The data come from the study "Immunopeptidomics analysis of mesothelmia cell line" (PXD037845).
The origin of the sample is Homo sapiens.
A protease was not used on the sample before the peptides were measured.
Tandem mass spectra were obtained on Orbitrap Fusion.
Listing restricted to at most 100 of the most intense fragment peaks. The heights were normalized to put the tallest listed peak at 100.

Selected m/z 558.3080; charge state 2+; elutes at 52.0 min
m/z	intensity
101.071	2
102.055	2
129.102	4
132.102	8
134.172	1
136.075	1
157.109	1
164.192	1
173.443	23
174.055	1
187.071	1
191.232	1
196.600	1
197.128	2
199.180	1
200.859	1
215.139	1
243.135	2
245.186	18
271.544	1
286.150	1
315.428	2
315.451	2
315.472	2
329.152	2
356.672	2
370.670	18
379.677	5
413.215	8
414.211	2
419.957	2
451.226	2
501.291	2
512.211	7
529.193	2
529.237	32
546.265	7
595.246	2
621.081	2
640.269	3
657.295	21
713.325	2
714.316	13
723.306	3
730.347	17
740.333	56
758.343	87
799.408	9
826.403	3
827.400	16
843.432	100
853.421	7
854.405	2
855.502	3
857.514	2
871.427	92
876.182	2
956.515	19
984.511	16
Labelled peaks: 101.071 Q immonium, 102.055 E immonium, 132.102 y1, 197.128 TL-18 internal, 215.139 TL internal, 245.186 y2, 286.150 b2, 329.152 b5^2, 370.670 b6-18^2, 379.677 b6^2, 414.211 b3, 512.211 b4-17, 529.237 b4, 640.269 b5-17, 657.295 b5, 730.347 a6, 740.333 b6-18, 758.343 b6, 843.432 a7, 853.421 b7-18, 854.405 b7-17, 871.427 b7, 956.515 a8, 984.511 b8
Sequence: REQDQTLLL
Probability correct: 99%
Mods: none
Backbone bonds with an ion: 7 of 8
Protein match: CLIP-associating protein 1 (CLASP1, Q7Z460)
Organism: Homo sapiens
Measured neutral mass: 1114.601 Da